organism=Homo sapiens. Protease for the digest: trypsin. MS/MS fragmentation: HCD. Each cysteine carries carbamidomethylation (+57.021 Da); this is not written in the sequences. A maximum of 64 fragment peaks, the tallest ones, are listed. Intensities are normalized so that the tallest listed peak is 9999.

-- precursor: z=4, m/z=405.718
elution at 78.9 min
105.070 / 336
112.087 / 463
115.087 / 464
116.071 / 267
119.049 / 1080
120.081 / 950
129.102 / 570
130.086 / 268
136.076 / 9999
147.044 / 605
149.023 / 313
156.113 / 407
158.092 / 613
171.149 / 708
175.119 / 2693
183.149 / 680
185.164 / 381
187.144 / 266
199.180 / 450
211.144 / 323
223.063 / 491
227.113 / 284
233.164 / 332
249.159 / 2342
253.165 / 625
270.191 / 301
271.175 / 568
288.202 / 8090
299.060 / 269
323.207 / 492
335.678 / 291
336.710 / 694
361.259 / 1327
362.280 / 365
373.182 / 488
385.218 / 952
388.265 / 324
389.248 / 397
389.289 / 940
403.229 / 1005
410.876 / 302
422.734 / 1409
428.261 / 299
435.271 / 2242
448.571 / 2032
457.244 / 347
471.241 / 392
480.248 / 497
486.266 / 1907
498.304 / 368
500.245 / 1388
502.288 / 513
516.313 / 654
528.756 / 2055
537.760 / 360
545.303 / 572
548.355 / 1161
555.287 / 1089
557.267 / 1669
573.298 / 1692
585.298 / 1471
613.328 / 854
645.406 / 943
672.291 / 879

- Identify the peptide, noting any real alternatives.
  YIIRDN[Deamidated]GDRIDLR (99%)

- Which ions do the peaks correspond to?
  y1 175.12, y2 288.20, y3 403.23, y4 516.31, y5++ 336.71, y7++ 422.73, y8++ 480.25, y9++ 537.76, y10+++ 410.88, y11+++ 448.57, y12+++ 486.27, y1-NH3 158.09, y2-H2O 270.19, y2-NH3 271.18, y3-H2O 385.22, y4-H2O 498.30, y8-H2O++ 471.24, y9-H2O++ 528.76, a2 249.16, int(IRDN[Deamidated]) 500.25, Imm-R-NH3 112.09, Imm-Y 136.08

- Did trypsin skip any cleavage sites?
  2 missed, following R4 and R9.